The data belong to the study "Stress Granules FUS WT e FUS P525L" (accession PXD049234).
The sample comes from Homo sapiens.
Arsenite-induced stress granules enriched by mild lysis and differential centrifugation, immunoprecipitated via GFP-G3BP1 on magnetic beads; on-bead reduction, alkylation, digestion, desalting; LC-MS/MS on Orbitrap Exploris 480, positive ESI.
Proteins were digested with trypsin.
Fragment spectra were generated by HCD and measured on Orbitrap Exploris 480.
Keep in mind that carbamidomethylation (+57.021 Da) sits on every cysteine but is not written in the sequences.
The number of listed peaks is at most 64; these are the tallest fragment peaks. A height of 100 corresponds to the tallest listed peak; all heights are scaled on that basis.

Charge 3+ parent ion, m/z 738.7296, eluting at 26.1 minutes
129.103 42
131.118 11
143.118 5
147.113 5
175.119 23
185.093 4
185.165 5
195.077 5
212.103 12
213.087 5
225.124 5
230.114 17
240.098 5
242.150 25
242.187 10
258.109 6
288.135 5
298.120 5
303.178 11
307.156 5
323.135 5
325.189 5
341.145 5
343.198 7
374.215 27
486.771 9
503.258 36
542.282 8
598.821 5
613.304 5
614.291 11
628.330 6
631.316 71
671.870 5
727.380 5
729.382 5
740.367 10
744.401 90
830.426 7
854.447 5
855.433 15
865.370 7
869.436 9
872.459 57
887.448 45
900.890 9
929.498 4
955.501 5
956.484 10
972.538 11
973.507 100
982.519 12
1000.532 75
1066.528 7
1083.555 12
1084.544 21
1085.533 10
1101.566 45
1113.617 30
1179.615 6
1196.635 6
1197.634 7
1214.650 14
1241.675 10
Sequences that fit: {"LKEQETTGILQTQLQEAQR": 0.98}
Modifications: none
Chemical formula: C93H160N28O34
Calculated mass: 2213.1652 Da
Precursor mass error: +0.8 ppm
Intensity explained: 84%
Cleavages seen: 15 of 18
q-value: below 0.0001
Protein: Centrosome-associated protein CEP250 (CEP250, Q9BV73)
Position in protein: 960-978
Fragment assignments:
973.507 y8
744.401 y6
1000.532 b9
631.316 y5
872.459 y7
1101.566 y9
887.448 b8
503.258 y4
1113.617 b10
374.215 y3
242.150 internal LQ
175.119 y1
1084.544 y9-NH3
230.114 internal QT
855.433 y7-NH3
1214.650 y10
212.103 internal QT-H2O
982.519 b9-H2O
1083.555 y9-H2O
614.291 y5-NH3
303.178 y2
972.538 a9
956.484 y8-NH3
242.187 b2
1241.675 b11
869.436 b8-H2O
542.282 y9-H2O++
830.426 b7
343.198 internal LQT
1197.634 y10-NH3
258.109 internal EQ
1196.635 y10-H2O
628.330 b5
598.821 y10-H2O++
955.501 y8-H2O
727.380 y6-NH3
854.447 y7-H2O
671.870 b12++
325.189 internal LQT-H2O
240.098 internal EQ-H2O
613.304 y5-H2O
307.156 y5-H2O++
729.382 b6